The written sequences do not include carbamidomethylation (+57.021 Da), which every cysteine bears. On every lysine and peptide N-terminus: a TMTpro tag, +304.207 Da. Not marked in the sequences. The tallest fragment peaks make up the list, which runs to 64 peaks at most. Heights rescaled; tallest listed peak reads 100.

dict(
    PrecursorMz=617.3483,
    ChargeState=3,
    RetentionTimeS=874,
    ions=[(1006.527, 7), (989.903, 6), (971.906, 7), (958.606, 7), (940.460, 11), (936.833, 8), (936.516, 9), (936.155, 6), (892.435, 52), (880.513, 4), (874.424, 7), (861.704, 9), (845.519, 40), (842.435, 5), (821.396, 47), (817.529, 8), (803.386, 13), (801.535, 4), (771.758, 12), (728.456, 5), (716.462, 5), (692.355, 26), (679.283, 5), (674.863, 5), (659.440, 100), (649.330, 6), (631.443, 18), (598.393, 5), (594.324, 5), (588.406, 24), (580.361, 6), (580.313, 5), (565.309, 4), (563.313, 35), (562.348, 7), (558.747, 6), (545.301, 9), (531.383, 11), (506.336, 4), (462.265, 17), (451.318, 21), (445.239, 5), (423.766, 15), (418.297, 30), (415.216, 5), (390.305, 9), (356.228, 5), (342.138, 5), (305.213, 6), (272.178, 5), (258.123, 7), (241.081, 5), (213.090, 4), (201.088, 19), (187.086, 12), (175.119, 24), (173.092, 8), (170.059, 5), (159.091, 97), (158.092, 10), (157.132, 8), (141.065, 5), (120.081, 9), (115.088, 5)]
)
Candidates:
* ILGAWLAEETSSLR (prob. 0.99)
Molecular formula: C77[13C]7H137N19[15N]2O25
Precursor error: -2.1 ppm
Intensity explained: 70%
Cleavages seen: 11 of 13
From protein: Neurochondrin (NCDN, Q9UBB6)
Protein's organism: Homo sapiens
Measured neutral mass: 1849.023 Da
Explained peaks:
158.092,y_1-NH3
159.091,W immonium
173.092,internal-AE-CO
175.119,y_1
201.088,internal-AE
258.123,internal-AW
305.213,whole tag
390.305,a_1
418.297,b_1
445.239,y_4-NH3
462.265,y_4
531.383,b_2
545.301,y_5-H2O
563.313,y_5
588.406,b_3
631.443,a_4
659.440,b_4
692.355,y_6
803.386,y_7-H2O
817.529,a_5
821.396,y_7
845.519,b_5
874.424,y_8-H2O
892.435,y_8
958.606,b_6

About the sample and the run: The sample was prepared from Homo sapiens. Experimental condition: run type: fraction series; material: spinal cord tissue; extract: high-pH reversed-phase peptide fraction; fraction: 23. Digestion of the proteins employed trypsin. The peptide ions were fragmented by HCD; the mass spectrometer was Orbitrap Astral.